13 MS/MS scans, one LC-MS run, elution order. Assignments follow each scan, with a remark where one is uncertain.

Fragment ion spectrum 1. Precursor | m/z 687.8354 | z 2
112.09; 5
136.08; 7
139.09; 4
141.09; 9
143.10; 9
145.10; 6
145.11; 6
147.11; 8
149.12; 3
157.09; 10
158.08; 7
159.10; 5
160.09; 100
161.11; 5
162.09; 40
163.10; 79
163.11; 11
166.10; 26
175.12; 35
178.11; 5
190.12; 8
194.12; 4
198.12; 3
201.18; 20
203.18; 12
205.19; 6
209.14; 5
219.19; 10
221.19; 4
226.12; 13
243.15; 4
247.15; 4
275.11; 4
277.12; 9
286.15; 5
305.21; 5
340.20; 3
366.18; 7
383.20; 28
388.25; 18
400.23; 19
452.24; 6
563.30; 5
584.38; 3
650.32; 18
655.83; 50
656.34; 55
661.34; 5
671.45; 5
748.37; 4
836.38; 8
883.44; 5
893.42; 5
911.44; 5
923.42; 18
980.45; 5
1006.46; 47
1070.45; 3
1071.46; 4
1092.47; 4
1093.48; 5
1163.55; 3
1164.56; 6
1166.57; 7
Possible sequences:
1. (+304.21)-M(+15.99)SGESYPQR - 99%
Modifications: an iTRAQ 8-plex tag on the N-terminus and oxidation on M1; Chemical formula: C50[13C]7H91N16[15N]O20S; Mass error: +0.7 ppm; Protein: ATP phosphoribosyltransferase regulatory subunit (hisZ, B0JS32); Protein positions: 90-98; Neutral mass: 1373.656 Da
Fragment assignments: 656.34: precursor-CH4SO^2+ isotope | 655.83: precursor-CH4SO^2+ | 175.12: y1 | 383.20: y3-NH3 | 400.23: y3 | 923.42: y8 | 650.32: y5 | 836.38: y7 | 136.08: imm. Y | 452.24: b1 | 563.30: y4 | 112.09: imm. R-NH3 | 286.15: y2-NH3 | 911.44: b6-CH4SO | 748.37: b5-CH4SO

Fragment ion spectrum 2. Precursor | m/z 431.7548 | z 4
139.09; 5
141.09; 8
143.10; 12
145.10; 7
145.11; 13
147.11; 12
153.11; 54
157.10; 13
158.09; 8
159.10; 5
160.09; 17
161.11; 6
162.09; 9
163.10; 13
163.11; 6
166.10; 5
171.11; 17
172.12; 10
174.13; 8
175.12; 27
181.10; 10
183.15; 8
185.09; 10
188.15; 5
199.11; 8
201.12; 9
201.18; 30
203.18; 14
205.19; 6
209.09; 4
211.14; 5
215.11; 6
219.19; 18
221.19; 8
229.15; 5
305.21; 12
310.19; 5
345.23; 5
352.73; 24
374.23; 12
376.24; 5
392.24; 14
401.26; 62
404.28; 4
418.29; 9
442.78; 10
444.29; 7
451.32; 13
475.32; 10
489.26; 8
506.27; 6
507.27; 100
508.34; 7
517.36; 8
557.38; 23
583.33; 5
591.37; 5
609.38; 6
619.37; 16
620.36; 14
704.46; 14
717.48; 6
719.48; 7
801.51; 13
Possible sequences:
1. (+304.21)-SDISPTPLTGK(+304.21) - 99%
Modifications: an iTRAQ 8-plex tag on the N-terminus and an iTRAQ 8-plex tag on K11; Chemical formula: C62[13C]14H130N18[15N]2O24; Mass error: -4.4 ppm; Protein: Transcriptional regulator (MAE_13690, B0JU03); Protein positions: 2-12; Neutral mass: 1722.990 Da
Fragment assignments: 507.27: b2 | 401.26: y5-H2O^2+ | 352.73: y4-H2O^2+ | 620.36: b3 | 704.46: y4-H2O | 392.24: b1 | 801.51: y5-H2O | 451.32: y1 | 305.21: tag ion | 489.26: b2-H2O | 508.34: y2 | 609.38: y3 | 591.37: y3-H2O

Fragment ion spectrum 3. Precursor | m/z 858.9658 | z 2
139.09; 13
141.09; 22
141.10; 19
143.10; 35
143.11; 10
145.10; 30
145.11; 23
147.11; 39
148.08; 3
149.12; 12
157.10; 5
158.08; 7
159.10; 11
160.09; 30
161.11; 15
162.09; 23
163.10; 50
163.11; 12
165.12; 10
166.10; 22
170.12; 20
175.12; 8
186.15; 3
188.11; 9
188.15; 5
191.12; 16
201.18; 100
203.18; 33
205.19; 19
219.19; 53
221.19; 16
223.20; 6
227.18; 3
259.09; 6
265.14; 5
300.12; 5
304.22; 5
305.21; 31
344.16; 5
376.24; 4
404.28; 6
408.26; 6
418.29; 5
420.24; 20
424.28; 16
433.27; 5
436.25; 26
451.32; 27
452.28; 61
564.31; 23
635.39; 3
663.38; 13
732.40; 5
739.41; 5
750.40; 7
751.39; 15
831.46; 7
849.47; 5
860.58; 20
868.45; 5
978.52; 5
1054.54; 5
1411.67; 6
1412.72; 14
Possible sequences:
1. (+304.21)-MQVSVEC(+57.02)QK(+304.21) - 90%
Modifications: an iTRAQ 8-plex tag on the N-terminus, carbamidomethylation on C7 and an iTRAQ 8-plex tag on K9; Chemical formula: C58[13C]14H125N19[15N]2O22S2; Mass error: +0.6 ppm; Protein: Large ribosomal subunit protein bL25 (rplY, B0JXF5); Protein positions: 1-9; Neutral mass: 1715.917 Da
Fragment assignments: 305.21: tag ion | 451.32: y1 | 436.25: b1 | 564.31: b2 | 663.38: b3 | 750.40: b4 | 831.46: b5-H2O | 408.26: a1 | 978.52: b6 | 849.47: b5 | 1054.54: y6 | 868.45: y4 | 739.41: y3 | 732.40: b4-H2O | 635.39: a3

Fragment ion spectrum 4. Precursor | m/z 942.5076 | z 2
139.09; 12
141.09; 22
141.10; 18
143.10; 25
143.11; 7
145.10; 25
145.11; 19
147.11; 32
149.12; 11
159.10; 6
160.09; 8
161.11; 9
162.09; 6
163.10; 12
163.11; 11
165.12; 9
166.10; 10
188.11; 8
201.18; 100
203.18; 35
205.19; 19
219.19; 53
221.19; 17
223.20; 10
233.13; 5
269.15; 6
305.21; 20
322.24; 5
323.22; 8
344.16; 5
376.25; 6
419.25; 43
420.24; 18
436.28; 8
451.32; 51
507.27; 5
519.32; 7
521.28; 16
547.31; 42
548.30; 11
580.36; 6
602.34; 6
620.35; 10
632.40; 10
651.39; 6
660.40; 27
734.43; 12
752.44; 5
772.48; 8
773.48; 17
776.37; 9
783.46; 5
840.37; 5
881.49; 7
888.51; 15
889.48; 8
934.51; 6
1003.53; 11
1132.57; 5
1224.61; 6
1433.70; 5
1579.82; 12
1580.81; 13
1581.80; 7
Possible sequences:
1. (+304.21)-NQIIDDETAEK(+304.21) - 99%
Modifications: an iTRAQ 8-plex tag on the N-terminus and an iTRAQ 8-plex tag on K11; Chemical formula: C66[13C]14H134N20[15N]2O29; Mass error: -4.8 ppm; Protein: DNA-directed RNA polymerase subunit beta' (rpoC2, B0JGK8); Protein positions: 258-268; Neutral mass: 1883.001 Da
Fragment assignments: 451.32: y1 | 419.25: b1 | 547.31: b2 | 660.40: b3 | 305.21: tag ion | 773.48: b4 | 888.51: b5 | 734.43: y4-H2O | 1003.53: b6 | 632.40: a3 | 519.32: a2 | 881.49: y5 | 580.36: y2 | 1224.61: y8 | 651.39: y3 | 752.44: y4 | 1132.57: b7 | 1433.70: b10

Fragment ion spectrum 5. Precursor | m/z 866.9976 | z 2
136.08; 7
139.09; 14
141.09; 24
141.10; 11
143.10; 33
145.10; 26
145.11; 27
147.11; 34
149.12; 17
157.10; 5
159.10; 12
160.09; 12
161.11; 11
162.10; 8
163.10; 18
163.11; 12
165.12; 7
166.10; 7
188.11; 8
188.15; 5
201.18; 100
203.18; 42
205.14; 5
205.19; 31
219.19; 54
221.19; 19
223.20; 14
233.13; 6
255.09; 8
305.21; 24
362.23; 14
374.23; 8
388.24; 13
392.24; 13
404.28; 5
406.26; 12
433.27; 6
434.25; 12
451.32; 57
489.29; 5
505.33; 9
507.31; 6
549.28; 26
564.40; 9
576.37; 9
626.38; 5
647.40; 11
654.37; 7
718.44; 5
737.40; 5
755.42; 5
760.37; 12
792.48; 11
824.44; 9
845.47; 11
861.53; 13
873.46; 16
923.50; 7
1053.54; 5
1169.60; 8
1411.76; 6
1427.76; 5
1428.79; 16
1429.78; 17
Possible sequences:
1. (+304.21)-TTFTSVGGNIK(+304.21) - 90%
Modifications: an iTRAQ 8-plex tag on the N-terminus and an iTRAQ 8-plex tag on K11; Chemical formula: C63[13C]14H129N19[15N]2O23; Mass error: -10.0 ppm; Protein: McyC protein (mcyC, B0JPV3); Protein positions: 74-84; Neutral mass: 1731.981 Da
Fragment assignments: 451.32: y1 | 305.21: tag ion | 406.26: b1 | 792.48: y5 | 824.44: b5-H2O | 564.40: y2 | 1169.60: b9 | 654.37: b3 | 923.50: b6-H2O | 507.31: b2 | 718.44: y4-NH3 | 737.40: b4-H2O | 755.42: b4 | 626.38: a3 | 489.29: b2-H2O

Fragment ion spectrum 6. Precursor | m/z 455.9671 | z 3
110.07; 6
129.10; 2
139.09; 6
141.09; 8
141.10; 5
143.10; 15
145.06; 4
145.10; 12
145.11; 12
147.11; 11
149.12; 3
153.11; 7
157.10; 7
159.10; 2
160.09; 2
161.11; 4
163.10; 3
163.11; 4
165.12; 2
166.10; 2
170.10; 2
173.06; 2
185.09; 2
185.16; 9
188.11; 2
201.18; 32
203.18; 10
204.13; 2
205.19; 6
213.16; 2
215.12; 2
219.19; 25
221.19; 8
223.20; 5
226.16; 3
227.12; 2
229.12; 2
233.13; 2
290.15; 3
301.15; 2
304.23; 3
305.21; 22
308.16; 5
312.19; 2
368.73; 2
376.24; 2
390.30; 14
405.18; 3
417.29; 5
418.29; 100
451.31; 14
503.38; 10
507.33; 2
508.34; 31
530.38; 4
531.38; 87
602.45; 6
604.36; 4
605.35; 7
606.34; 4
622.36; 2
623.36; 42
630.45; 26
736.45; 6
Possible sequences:
1. (+304.21)-LLVGDLK(+304.21) - 50%
2. (+304.21)-ILVGDLK(+304.21) - 15%
Neutral mass: 1364.879 Da
Fragment assignments, assuming the first: 418.29: b1 | 531.38: b2 | 630.45: b3 | 305.21: tag ion | 451.31: y1 | 390.30: a1 | 503.38: a2 | 185.16: LV-CO internal | 157.10: VG internal | 602.45: a3 | 736.45: y4 | 145.06: GD-CO internal | 226.16: y1^2+ | 129.10: VG-CO internal | 213.16: LV internal | 173.06: GD internal | 229.12: DL internal | 368.73: y4^2+

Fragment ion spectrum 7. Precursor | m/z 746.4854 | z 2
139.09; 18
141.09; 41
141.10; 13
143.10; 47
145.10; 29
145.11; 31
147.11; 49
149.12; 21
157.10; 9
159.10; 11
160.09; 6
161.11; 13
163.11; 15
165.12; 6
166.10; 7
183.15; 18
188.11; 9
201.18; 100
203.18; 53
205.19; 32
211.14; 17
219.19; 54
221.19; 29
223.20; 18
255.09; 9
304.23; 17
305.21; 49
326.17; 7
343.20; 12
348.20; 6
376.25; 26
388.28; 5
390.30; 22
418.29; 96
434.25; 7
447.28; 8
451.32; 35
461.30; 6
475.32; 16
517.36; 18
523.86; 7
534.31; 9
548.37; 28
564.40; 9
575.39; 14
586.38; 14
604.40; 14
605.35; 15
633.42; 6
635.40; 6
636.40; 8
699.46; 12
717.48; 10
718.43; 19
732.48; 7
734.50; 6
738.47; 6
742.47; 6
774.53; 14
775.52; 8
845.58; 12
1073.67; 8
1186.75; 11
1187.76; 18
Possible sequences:
1. (+304.21)-AASALPILK(+304.21) - 90%
Modifications: an iTRAQ 8-plex tag on the N-terminus and an iTRAQ 8-plex tag on K9; Chemical formula: C55[13C]14H122N16[15N]2O17; Mass error: -5.6 ppm; Protein: Regulatory protein CII (MAE_18750, B0JWL7); Protein positions: 204-212; Neutral mass: 1490.956 Da
Fragment assignments: 305.21: tag ion | 451.32: y1 | 376.25: b1 | 718.43: b5 | 605.35: b4 | 774.53: y4 | 564.40: y2 | 534.31: b3 | 447.28: b2

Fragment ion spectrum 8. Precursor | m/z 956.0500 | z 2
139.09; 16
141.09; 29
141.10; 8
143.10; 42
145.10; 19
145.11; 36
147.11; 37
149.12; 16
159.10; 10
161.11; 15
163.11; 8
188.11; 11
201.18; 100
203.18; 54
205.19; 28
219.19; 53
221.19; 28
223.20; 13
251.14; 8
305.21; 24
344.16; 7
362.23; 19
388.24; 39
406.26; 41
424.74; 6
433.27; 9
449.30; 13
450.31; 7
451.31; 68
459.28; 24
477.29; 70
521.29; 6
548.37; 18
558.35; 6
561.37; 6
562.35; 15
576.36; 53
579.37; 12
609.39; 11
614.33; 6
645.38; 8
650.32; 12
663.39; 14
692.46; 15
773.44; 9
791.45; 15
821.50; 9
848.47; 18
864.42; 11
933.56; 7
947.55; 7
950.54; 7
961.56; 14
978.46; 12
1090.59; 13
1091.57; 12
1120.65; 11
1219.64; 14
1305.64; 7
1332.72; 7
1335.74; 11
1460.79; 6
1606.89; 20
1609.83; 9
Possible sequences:
1. (+304.21)-TAVSQGLEELQK(+304.21) - 99%
Modifications: an iTRAQ 8-plex tag on the N-terminus and an iTRAQ 8-plex tag on K12; Chemical formula: C69[13C]14H143N21[15N]2O27; Mass error: -4.2 ppm; Protein: DUF3352 domain-containing protein (MAE_15980, B0JV86); Protein positions: 76-87; Neutral mass: 1910.085 Da
Fragment assignments: 477.29: b2 | 451.31: y1 | 576.36: b3 | 406.26: b1 | 305.21: tag ion | 459.28: b2-H2O | 848.47: b6 | 548.37: a3 | 791.45: b5 | 562.35: y2-NH3 | 692.46: y3 | 961.56: b7 | 1219.64: b9 | 663.39: b4 | 449.30: a2 | 1090.59: b8 | 579.37: y2 | 1120.65: y7 | 1335.74: y9 | 773.44: b5-H2O | 821.50: y4 | 645.38: b4-H2O | 950.54: y5 | 1332.72: b10 | 933.56: a7 | 947.55: precursor-NH3^2+ | 561.37: y2-H2O | 558.35: b3-H2O | 1460.79: b11

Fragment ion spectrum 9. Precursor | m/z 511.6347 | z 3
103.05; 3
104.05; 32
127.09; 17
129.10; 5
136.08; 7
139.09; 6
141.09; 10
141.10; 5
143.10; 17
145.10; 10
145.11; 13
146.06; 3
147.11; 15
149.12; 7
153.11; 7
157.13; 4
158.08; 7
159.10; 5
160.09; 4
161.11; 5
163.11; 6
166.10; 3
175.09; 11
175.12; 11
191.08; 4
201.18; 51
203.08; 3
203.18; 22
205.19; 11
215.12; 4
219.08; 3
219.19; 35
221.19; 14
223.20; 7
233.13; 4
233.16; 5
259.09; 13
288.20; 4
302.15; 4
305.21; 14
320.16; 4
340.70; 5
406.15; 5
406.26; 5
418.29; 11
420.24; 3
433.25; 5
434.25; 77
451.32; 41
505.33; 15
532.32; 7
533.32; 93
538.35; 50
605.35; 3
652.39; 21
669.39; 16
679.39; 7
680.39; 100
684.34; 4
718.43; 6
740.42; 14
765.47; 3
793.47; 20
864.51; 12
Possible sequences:
1. (+304.21)-EVFIAMSK(+304.21) - 99%
Modifications: an iTRAQ 8-plex tag on the N-terminus and an iTRAQ 8-plex tag on K8; Chemical formula: C56[13C]14H117N15[15N]2O18S; Mass error: -4.6 ppm; Protein: Phytoene dehydrogenase (pds, B0JT71); Protein positions: 167-174; Neutral mass: 1531.882 Da
Fragment assignments: 680.39: b3 | 533.32: b2 | 434.25: b1 | 538.35: y2 | 451.32: y1 | 104.05: imm. M | 652.39: a3 | 793.47: b4 | 669.39: y3 | 505.33: a2 | 305.21: tag ion | 740.42: y4 | 864.51: b5 | 175.09: AM-CO internal | 406.26: a1 | 191.08: MS-CO internal | 765.47: a4 | 219.08: MS internal | 203.08: AM internal

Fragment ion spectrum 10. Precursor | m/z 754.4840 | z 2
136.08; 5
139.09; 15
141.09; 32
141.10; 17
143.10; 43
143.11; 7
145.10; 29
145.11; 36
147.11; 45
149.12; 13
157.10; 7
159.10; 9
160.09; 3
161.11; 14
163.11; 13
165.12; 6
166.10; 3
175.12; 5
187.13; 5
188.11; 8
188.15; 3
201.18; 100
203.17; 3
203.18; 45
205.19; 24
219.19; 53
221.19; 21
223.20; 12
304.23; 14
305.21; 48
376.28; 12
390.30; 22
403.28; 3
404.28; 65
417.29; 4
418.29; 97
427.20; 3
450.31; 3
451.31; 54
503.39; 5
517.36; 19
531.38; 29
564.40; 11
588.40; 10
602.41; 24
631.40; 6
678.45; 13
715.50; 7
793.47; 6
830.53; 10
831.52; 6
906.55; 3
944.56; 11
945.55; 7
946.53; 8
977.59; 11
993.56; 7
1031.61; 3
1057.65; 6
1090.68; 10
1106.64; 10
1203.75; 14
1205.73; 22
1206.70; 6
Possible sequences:
1. (+304.21)-IIALDNLK(+304.21) - 99%
Modifications: an iTRAQ 8-plex tag on the N-terminus and an iTRAQ 8-plex tag on K8; Chemical formula: C55[13C]14H122N16[15N]2O18; Mass error: -4.0 ppm; Protein: NAD-dependent epimerase/dehydratase (MAE_46390, B0JUL3); Protein positions: 31-38; Neutral mass: 1506.953 Da
Fragment assignments: 418.29: b1 | 451.31: y1 | 305.21: tag ion | 531.38: b2 | 602.41: b3 | 390.30: a1 | 678.45: y3 | 564.40: y2 | 944.56: b6 | 977.59: y6 | 1090.68: y7 | 715.50: b4 | 793.47: y4 | 1057.65: b7 | 503.39: a2 | 906.55: y5

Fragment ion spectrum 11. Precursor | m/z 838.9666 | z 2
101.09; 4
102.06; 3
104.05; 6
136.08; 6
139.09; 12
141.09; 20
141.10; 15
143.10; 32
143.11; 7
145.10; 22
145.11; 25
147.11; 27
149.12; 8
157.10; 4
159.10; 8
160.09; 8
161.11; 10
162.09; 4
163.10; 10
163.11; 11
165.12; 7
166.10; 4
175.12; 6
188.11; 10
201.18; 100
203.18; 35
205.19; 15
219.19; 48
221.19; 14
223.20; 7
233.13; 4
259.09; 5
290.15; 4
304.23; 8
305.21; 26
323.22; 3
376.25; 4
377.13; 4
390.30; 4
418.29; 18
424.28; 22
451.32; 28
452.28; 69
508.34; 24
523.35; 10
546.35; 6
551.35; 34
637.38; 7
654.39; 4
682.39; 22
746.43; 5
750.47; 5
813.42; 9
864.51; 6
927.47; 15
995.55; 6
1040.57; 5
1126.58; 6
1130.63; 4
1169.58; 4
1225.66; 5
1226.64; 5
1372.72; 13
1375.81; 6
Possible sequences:
1. (+304.21)-FVMMNLEGK(+304.21) - 99%
Modifications: an iTRAQ 8-plex tag on the N-terminus and an iTRAQ 8-plex tag on K9; Chemical formula: C61[13C]14H125N17[15N]2O19S2; Mass error: -3.8 ppm; Protein: Valine--tRNA ligase (valS, B0JL75); Protein positions: 607-615; Neutral mass: 1675.919 Da
Fragment assignments: 452.28: b1 | 551.35: b2 | 451.32: y1 | 508.34: y2 | 424.28: a1 | 682.39: b3 | 927.47: b5 | 523.35: a2 | 813.42: b4 | 637.38: y3 | 1126.58: y7 | 104.05: imm. M | 995.55: y6 | 864.51: y5 | 750.47: y4 | 1225.66: y8 | 1226.64: b8 | 1040.57: b6 | 654.39: a3 | 377.13: MMN internal | 1169.58: b7 | 102.06: imm. E

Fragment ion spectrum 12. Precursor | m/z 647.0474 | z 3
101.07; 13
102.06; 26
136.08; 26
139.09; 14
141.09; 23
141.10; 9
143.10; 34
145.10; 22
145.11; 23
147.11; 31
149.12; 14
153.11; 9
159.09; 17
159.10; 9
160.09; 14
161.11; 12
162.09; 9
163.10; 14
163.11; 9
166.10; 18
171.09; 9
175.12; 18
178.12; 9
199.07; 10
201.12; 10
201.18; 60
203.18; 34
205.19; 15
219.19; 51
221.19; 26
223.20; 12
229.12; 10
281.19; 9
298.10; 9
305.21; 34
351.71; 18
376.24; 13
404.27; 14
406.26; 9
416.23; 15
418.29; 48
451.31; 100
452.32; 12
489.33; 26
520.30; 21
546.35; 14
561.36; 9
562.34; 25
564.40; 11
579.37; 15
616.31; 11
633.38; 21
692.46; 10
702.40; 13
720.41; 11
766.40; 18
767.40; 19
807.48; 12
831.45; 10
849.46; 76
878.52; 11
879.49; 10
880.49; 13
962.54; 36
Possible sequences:
1. (+304.21)-TNLSELVADLQK(+304.21) - 99%
Modifications: an iTRAQ 8-plex tag on the N-terminus and an iTRAQ 8-plex tag on K12; Chemical formula: C71[13C]14H147N21[15N]2O27; Mass error: -2.2 ppm; Protein: NAD/GMP synthase domain-containing protein (MAE_02020, B0JM07); Protein positions: 236-247; Neutral mass: 1938.120 Da
Fragment assignments: 451.31: y1 | 849.46: b5 | 962.54: b6 | 305.21: tag ion | 102.06: imm. E | 562.34: y2-NH3 | 633.38: b3 | 520.30: b2 | 579.37: y2 | 702.40: b4-H2O | 101.07: imm. Q | 807.48: y4 | 878.52: y5 | 720.41: b4 | 692.46: y3 | 831.45: b5-H2O | 561.36: y2-H2O | 406.26: b1

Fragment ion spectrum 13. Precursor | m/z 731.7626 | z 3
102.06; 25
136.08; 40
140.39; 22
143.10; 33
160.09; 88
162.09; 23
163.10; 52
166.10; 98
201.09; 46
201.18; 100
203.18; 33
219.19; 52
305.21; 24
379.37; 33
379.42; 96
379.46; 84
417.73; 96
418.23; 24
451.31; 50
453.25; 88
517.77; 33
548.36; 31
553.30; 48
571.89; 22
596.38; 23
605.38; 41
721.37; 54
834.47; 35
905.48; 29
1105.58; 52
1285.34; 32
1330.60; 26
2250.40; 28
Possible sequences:
1. (+304.21)-GMDLLAEAVAVTLGPK(+304.21) - 90%
Modifications: an iTRAQ 8-plex tag on the N-terminus and an iTRAQ 8-plex tag on K16; Chemical formula: C84[13C]14H169N23[15N]2O28S; Mass error: -1.8 ppm; Protein: Chaperonin GroEL (groEL1, B0JUI2); Protein positions: 18-33; Neutral mass: 2192.266 Da
Fragment assignments: 721.37: b4 | 1105.58: b8 | 451.31: y1 | 605.38: y3 | 834.47: b5 | 548.36: y2 | 905.48: b6 | 305.21: tag ion

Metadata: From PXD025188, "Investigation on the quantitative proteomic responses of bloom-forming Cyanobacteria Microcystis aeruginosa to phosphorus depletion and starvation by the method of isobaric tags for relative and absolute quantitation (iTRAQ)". Sample: Microcystis aeruginosa. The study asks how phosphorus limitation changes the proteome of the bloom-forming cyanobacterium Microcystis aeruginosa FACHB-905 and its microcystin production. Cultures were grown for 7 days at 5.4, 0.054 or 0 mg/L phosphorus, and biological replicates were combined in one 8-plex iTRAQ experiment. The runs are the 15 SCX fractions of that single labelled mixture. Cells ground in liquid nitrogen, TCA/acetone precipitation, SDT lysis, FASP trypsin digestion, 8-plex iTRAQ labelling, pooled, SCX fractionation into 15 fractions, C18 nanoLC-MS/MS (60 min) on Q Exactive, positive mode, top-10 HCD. Conditions of this sample: strain: FACHB-905; material: cells; medium: BG-11 with varied phosphorus; time: 7 days; mixed conditions: phosphorus 5.4 mg/L (2 replicates), 0.054 mg/L (3 replicates), 0 mg/L (3 replicates); fraction: SCX fraction 6. The sample was digested using trypsin. The mass spectrometer used was Q Exactive HF, with HCD as the fragmentation method.